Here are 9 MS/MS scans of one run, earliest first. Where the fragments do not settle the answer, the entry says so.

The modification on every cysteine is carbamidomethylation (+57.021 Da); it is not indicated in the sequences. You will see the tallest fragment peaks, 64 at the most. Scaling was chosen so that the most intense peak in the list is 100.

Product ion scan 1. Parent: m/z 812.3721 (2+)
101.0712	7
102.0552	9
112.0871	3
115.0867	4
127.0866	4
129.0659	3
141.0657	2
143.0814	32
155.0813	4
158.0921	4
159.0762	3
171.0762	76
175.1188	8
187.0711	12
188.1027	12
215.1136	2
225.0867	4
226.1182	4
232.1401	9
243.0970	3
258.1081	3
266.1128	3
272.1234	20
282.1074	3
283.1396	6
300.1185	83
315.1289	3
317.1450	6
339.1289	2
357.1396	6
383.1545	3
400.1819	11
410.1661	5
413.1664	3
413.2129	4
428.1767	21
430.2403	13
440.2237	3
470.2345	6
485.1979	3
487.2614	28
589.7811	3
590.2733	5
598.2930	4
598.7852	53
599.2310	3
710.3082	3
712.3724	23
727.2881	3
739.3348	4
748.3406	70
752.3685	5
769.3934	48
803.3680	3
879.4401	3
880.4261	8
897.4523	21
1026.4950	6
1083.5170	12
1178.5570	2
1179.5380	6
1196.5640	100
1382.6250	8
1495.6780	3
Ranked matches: no reliable match

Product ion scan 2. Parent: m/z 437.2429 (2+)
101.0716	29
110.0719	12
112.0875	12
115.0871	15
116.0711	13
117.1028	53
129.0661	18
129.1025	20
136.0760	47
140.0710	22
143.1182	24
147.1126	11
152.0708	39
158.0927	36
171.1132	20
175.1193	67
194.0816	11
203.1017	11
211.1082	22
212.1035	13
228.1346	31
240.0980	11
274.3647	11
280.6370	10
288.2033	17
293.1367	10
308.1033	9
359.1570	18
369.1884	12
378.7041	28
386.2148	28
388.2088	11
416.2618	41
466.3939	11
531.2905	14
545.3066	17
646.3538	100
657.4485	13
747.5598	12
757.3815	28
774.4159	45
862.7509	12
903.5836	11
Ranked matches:
1) VQTEQLR [near certain, 98%]
Interpreted peaks: Imm-Q (101.0716) | Imm-R-NH3 (112.0875) | y1-NH3 (158.0927) | y1 (175.1193) | b2-NH3 (211.1082) | b2 (228.1346) | y2 (288.2033) | int QTE (359.1570) | y6-H2O(2+) (378.7041) | y3 (416.2618) | y4 (545.3066) | y5 (646.3538) | y6-NH3 (757.3815) | y6 (774.4159)

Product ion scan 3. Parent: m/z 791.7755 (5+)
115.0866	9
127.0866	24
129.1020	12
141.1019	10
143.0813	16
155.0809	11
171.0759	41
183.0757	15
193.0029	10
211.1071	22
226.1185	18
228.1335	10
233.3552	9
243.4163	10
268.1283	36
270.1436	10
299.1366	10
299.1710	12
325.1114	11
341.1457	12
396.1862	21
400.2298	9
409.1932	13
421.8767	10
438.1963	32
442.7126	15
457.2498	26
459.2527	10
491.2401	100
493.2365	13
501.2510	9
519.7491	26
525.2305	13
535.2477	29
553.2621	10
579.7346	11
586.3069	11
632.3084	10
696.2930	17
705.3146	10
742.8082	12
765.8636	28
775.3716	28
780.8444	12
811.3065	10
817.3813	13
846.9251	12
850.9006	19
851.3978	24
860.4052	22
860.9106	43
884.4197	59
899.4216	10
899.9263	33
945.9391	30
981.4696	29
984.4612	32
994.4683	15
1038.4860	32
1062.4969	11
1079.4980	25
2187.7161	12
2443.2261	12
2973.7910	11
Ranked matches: not identified

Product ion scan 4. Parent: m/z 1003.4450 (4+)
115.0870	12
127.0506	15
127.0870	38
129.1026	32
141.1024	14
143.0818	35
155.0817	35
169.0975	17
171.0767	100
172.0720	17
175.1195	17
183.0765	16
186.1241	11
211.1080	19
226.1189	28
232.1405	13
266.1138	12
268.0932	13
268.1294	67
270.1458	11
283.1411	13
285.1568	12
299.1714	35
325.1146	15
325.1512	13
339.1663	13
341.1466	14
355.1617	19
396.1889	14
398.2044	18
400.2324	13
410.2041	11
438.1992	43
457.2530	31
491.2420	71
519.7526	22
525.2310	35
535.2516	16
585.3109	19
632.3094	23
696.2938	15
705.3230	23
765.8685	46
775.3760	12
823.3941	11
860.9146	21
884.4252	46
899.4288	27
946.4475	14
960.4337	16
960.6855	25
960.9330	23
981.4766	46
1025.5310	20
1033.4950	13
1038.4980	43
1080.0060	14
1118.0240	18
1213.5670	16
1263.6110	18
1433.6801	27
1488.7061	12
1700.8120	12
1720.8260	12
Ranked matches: none found

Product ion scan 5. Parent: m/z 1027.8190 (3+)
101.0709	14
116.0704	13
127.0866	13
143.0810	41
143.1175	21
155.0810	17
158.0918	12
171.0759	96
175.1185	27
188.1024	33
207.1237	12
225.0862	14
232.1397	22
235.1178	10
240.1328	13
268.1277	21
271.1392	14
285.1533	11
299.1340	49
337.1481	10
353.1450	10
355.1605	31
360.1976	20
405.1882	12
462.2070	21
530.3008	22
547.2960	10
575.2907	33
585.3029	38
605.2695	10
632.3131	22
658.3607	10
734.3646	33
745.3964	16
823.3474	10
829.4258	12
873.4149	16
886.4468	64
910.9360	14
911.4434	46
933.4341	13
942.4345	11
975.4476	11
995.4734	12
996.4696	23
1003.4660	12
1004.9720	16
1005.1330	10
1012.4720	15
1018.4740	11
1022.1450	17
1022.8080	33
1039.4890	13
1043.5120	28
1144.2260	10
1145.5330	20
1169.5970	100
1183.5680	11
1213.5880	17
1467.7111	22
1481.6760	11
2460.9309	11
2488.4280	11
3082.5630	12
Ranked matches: not identified

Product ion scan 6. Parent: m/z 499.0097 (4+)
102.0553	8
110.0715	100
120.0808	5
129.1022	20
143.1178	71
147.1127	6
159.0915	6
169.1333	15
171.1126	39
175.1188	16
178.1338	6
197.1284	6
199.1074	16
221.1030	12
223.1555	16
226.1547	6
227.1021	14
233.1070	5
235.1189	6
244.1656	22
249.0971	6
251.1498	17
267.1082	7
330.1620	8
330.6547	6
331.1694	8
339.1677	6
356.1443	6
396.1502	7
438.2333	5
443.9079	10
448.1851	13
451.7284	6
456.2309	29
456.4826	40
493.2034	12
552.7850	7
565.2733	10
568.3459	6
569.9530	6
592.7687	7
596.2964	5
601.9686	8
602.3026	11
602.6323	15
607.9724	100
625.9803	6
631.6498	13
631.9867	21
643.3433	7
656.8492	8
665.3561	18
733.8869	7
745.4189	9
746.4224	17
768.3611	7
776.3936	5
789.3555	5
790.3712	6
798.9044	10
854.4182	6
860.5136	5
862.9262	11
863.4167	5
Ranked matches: no peptide assigned

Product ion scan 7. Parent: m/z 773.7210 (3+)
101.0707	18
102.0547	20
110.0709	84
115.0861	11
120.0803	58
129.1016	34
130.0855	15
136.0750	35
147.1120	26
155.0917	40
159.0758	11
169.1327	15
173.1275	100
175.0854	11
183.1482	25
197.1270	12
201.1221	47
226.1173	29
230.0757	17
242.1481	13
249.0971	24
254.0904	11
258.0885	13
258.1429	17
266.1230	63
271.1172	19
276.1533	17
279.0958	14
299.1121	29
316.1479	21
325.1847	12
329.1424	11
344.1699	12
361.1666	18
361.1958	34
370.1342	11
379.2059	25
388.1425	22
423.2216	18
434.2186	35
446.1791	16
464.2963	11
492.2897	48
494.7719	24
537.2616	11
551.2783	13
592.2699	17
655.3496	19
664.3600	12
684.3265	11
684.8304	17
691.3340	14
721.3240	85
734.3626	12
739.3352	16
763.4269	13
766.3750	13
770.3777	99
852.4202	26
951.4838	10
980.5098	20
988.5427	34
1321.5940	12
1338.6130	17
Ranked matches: no confident match

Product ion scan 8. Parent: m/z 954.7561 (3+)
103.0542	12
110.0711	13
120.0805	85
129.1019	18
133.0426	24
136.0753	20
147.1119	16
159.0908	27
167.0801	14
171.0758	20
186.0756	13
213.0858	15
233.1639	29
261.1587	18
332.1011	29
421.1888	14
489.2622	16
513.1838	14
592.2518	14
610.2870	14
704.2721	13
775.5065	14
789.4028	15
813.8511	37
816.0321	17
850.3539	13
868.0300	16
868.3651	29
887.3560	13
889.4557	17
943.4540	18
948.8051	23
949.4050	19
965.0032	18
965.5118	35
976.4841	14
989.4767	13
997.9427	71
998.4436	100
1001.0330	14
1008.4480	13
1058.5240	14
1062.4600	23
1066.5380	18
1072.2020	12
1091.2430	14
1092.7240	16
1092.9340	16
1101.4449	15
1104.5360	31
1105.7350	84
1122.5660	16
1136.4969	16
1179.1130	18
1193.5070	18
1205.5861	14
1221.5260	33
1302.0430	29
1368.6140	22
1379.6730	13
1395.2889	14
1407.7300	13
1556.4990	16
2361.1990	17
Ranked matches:
1) LFCGNFEPDYNNDAFGEFVHNVEK [very likely, 90%]
Interpreted peaks: Imm-H (110.0711) | Imm-F (120.0805) | y1-H2O (129.1019) | Imm-C(cam) (133.0426) | Imm-Y (136.0753) | y1 (147.1119) | a2 (233.1639) | b2 (261.1587) | int CGN (332.1011) | b3 (421.1888) | y4 (489.2622) | b5 (592.2518) | b7-H2O (850.3539) | y22(3+) (868.0300) | b7 (868.3651) | y16(2+) (949.4050) | y17(2+) (997.9427) | y17(2+) iso1 (998.4436) | y9 (1058.5240) | y18(2+) (1062.4600) | y10 (1205.5861) | y21(2+) (1221.5260)

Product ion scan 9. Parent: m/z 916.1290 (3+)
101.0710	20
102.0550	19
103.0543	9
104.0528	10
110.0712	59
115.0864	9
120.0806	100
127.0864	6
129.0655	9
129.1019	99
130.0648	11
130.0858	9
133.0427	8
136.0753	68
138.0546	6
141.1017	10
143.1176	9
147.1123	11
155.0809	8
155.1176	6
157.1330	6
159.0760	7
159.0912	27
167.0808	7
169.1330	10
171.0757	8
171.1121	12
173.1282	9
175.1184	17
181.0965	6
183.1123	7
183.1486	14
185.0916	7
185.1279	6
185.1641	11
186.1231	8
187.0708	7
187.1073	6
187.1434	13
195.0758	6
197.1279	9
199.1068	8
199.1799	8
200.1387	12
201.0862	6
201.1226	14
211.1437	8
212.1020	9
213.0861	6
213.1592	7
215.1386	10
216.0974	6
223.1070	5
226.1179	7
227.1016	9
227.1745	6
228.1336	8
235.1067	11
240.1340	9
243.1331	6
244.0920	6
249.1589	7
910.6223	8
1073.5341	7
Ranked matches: unknown

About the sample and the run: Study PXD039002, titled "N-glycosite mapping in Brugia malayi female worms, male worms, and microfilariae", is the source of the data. The specimen is from Brugia malayi. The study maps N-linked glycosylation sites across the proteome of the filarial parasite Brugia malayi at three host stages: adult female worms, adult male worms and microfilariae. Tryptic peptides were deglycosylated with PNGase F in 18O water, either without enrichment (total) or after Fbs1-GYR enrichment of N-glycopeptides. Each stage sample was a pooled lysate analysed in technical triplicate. Sample conditions: material: whole worms; time: adult male; treatment: PNGase F deglycosylation in 18O water; extract: total tryptic peptides (no enrichment). Digested with trypsin. The mass spectrometer used for acquisition was Q Exactive.